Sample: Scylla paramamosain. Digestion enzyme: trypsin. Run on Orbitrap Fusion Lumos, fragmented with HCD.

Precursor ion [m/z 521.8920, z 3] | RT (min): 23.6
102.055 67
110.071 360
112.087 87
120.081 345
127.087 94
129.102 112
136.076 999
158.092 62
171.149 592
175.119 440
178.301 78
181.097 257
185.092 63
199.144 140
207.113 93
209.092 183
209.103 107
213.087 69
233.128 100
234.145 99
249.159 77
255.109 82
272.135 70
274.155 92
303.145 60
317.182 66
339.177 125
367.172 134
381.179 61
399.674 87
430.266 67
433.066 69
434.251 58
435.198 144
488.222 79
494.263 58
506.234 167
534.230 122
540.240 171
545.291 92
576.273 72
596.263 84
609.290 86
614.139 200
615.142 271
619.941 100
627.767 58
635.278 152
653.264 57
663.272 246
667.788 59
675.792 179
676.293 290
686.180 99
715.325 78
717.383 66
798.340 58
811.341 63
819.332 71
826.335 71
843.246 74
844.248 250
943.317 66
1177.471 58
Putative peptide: FDRDEYEDLM[+15.9949]SK
Estimated probability: 99%
Other contenders: none in contention
Modified residues: oxidation on M10; Monoisotopic mass: 1562.6559 Da; Intensity explained: 33%; Source protein: Ribosomal protein L10 (D2DSZ1); Location: 90-101; Protein's organism: Scylla paramamosain; Residues the ladder does not order: F1-D4, S11-K12
Annotated peaks:
y(2) 234.145
y(3) 381.179
y(4) 494.263
y(5) 609.290
b(4) 534.230
b(5) 663.272
b(6) 826.335
y(1)-H2O 129.102
y(3)-CH4SO 317.182
y(4)-CH4SO 430.266
y(5)-CH4SO 545.291
a(4) 506.234
a(5) 635.278
a(6) 798.340
immonium E 102.055
immonium R-NH3 112.087
immonium F 120.081
immonium Y 136.076